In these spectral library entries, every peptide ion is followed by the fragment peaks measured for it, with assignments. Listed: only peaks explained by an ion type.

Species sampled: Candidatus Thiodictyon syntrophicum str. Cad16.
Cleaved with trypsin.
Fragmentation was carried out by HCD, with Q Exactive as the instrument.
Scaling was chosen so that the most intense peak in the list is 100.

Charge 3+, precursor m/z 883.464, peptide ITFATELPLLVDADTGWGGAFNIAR
```
120.081 / 16 <imm(F)>
158.092 / 2 <y1-NH3>
159.092 / 33 <imm(W)>
175.119 / 12 <y1>
183.149 / 9 <int. LP-CO>
187.071 / 2 <int. DA>
187.144 / 7 <a2>
197.128 / 7 <b2-H2O>
211.144 / 17 <int. LP>
215.102 / 5 <int. VD>
215.139 / 6 <b2>
216.113 / 2 <int. GW-CO>
221.128 / 3 <int. TF-CO>
244.108 / 2 <int. GW>
246.156 / 16 <y2>
249.123 / 3 <int. TF>
299.173 / 2 <int. NIA>
302.098 / 7 <int. DAD>
302.150 / 3 <int. TFA-H2O>
320.160 / 6 <int. TFA>
324.228 / 18 <int. LPL>
326.171 / 6 <int. TEL-H2O>
328.186 / 2 <int. LVD>
344.179 / 2 <int. TEL>
344.198 / 12 <b3-H2O>
359.240 / 7 <y3>
362.207 / 3 <b3>
401.166 / 3 <int. VDAD>
403.146 / 2 <int. DADT>
421.206 / 2 <int. TFAT>
423.297 / 9 <int. PLLV>
433.245 / 3 <b4>
473.282 / 16 <y4>
487.746 / 6 <y9-NH3 2+>
516.280 / 6 <b5-H2O>
534.290 / 2 <b5>
538.323 / 12 <int. PLLVD>
620.350 / 24 <y5>
635.340 / 5 <a6>
645.325 / 25 <b6-H2O>
663.335 / 21 <b6>
691.391 / 13 <y6>
748.410 / 42 <y7>
758.409 / 11 <b7-H2O>
776.418 / 13 <b7>
788.406 / 2 <y8-NH3>
805.431 / 100 <y8>
855.465 / 2 <b8-H2O>
873.469 / 3 <b8>
927.977 / 3 <y18-H2O 2+>
968.540 / 3 <b9-H2O>
986.563 / 11 <b9>
991.510 / 47 <y9>
1048.534 / 42 <y10>
1099.639 / 6 <b10>
1149.581 / 20 <y11>
1198.714 / 2 <b11>
1264.608 / 13 <y12>
1317.642 / 2 <y13-H2O>
1335.644 / 8 <y13>
1432.664 / 7 <y14-H2O>
1450.675 / 14 <y14>
```
Match confidence: 99%

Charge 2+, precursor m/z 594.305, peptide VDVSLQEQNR
```
175.119 / 11 <y1>
187.108 / 23 <a2>
215.103 / 47 <b2>
289.162 / 6 <y2>
383.192 / 7 <b4-H2O>
415.219 / 7 <int. DVSL>
417.221 / 12 <y3>
546.264 / 33 <y4>
657.299 / 12 <y5-NH3>
674.323 / 68 <y5>
787.406 / 47 <y6>
874.436 / 100 <y7>
973.506 / 11 <y8>
```
Match confidence: 99%

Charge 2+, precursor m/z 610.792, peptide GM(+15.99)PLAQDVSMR
```
158.092 / 4 <y1-NH3>
175.119 / 9 <y1>
183.149 / 41 <int. PL-CO>
205.064 / 22 <b2>
211.144 / 24 <int. PL>
492.260 / 20 <y4>
508.764 / 47 <y9 2+>
607.289 / 19 <y5>
806.383 / 81 <y7>
919.465 / 26 <y8>
1016.520 / 100 <y9>
```
Match confidence: 99%

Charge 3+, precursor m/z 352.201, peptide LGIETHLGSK
```
129.102 / 27 <y1-H2O>
130.086 / 12 <y1-NH3>
143.118 / 100 <a2>
147.113 / 15 <y1>
171.113 / 12 <b2>
291.166 / 9 <y3>
377.198 / 28 <y7-H2O 2+>
404.250 / 36 <y4>
642.356 / 16 <y6>
771.401 / 35 <y7>
```
Match confidence: 99%

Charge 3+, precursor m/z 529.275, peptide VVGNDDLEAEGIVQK
```
129.102 / 14 <y1-H2O>
130.086 / 14 <y1-NH3>
147.112 / 16 <y1>
171.149 / 60 <a2>
173.092 / 16 <int. EA-CO>
185.164 / 12 <int. IV-CO>
187.071 / 10 <int. EG>
199.143 / 14 <b2>
201.086 / 13 <int. EA>
213.159 / 9 <int. IV>
228.134 / 15 <int. VQ>
257.160 / 8 <y2-H2O>
258.109 / 9 <int. AEG>
258.144 / 29 <y2-NH3>
275.170 / 37 <y2>
374.239 / 48 <y3>
402.125 / 44 <int. GNDD>
544.344 / 100 <y5>
600.260 / 45 <b6>
655.375 / 10 <y6-H2O>
673.388 / 49 <y6>
744.422 / 63 <y7>
873.468 / 32 <y8>
```
Match confidence: 99%